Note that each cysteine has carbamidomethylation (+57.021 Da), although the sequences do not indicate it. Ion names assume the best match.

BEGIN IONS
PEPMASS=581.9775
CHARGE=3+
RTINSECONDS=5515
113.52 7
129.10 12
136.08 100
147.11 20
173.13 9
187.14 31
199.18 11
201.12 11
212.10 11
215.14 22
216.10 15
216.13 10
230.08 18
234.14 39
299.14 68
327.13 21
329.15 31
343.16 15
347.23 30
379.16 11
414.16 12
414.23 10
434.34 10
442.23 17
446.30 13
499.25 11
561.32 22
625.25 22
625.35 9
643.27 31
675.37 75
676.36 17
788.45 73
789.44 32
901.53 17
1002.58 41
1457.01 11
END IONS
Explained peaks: 147.11 = y1, 234.14 = y2, 347.23 = y3, 446.30 = y4, 561.32 = y5, 675.37 = y6, 788.45 = y7, 901.53 = y8, 1002.58 = y9, 327.13 = b2, 414.16 = b3, 643.27 = b5, 129.10 = y1-H2O, 216.13 = y2-H2O, 215.14 = y4-NH3²⁺, 625.25 = b5-H2O, 299.14 = a2, 173.13 = internal TV-CO, 201.12 = internal TV, 216.10 = internal SQ, 230.08 = internal ND, 329.15 = internal NDV, 343.16 = internal LND, 379.16 = internal YSQ, 442.23 = internal LNDV, 136.08 = Imm-Y
Peptide: YYSQTVTLLNDVLSK (confidence 0.99)
Calculated mass: 1742.9091 Da
Mass error: +0.9 ppm
Explained intensity: 82%
Bond coverage: 12 of 14
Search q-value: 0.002
Taxon: Physcomitrium patens
Residues whose order the peaks leave open: Q4-T5

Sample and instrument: Species in the dataset: Physcomitrium patens and Arabidopsis thaliana. Protease for the digest: trypsin. Instrument used: Q Exactive.